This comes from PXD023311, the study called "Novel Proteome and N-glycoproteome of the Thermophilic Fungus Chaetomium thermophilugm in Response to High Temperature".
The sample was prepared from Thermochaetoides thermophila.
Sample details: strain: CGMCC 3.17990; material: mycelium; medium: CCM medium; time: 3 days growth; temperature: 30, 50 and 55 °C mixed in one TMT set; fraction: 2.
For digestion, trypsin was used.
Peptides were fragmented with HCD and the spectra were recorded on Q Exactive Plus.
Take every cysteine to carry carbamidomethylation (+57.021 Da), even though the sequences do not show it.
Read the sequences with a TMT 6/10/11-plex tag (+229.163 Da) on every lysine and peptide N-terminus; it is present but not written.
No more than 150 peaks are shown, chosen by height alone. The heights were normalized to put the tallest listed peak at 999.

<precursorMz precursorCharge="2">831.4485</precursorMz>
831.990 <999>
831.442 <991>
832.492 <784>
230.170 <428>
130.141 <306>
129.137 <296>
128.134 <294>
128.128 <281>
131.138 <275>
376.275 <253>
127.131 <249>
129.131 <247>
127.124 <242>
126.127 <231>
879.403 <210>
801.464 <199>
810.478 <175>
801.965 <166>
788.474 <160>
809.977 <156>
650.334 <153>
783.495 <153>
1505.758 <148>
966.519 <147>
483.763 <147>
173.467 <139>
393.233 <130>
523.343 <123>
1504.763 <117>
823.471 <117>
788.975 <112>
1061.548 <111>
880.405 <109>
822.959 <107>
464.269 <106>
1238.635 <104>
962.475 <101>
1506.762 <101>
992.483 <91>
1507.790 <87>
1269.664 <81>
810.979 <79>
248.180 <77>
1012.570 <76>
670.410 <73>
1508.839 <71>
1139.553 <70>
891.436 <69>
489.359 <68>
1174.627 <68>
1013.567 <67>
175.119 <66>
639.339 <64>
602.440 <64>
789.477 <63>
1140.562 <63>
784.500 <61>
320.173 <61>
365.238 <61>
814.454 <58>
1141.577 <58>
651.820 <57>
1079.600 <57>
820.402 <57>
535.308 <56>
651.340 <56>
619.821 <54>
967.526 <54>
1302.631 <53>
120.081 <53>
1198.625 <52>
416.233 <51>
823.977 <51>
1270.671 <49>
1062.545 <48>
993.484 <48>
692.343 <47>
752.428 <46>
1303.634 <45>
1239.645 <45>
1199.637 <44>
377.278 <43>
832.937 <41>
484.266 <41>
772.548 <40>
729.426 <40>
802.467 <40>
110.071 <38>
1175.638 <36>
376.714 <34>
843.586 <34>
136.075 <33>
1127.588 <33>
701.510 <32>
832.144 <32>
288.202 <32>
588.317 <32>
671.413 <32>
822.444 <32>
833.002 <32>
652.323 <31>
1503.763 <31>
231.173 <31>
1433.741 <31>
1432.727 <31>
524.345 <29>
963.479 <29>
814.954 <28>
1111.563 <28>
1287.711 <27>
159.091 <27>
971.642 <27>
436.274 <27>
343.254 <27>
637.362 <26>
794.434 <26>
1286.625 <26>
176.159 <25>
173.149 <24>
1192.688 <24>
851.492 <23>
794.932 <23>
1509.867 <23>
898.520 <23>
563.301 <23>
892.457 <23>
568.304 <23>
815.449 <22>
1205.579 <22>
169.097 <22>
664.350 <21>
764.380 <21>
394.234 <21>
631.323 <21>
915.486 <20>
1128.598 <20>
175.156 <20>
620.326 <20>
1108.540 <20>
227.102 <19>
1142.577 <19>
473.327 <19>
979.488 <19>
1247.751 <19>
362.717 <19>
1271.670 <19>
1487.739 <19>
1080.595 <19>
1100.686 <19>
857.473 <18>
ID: YAADNDLFFK (0.99)
Molecular formula: C73[13C]8H118N14[15N]2O21; Error: -2.5 ppm; Share of listed intensity explained: 40%; Bonds covered: 9 of 9; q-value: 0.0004; Protein match: Peroxidase (CTHT_0054130, G0SBM7); Protein's organism: Chaetomium thermophilum; Neutral mass: 1660.882 Da
Annotated peaks: 376.275 is y1, 523.343 is y2, 670.410 is y3, 783.495 is y4, 898.520 is y5, 1012.570 is y6, 1127.588 is y7, 1198.625 is y8, 1269.664 is y9, 393.233 is b1, 464.269 is b2, 535.308 is b3, 650.334 is b4, 764.380 is b5, 879.403 is b6, 992.483 is b7, 1139.553 is b8, 1286.625 is b9, 365.238 is a1, 436.274 is a2, 1111.563 is a8, 822.444 is parent-H2O++, 120.081 is imm F, 136.075 is imm Y, 230.170 is tag ion, 126.127 is reporter, 127.124 is reporter, 127.131 is reporter, 128.128 is reporter, 128.134 is reporter, 129.131 is reporter, 129.137 is reporter, 130.141 is reporter, 131.138 is reporter, 231.173 is tag ion 13C, 377.278 is y1 13C, 394.234 is b1 13C, 524.345 is y2 13C, 651.340 is b4 13C, 671.413 is y3 13C, 784.500 is y4 13C, 880.405 is b6 13C, 993.484 is b7 13C, 1013.567 is y6 13C, 1128.598 is y7 13C, 1140.562 is b8 13C, 1199.637 is y8 13C, 1270.671 is y9 13C, 1271.670 is y9 13C2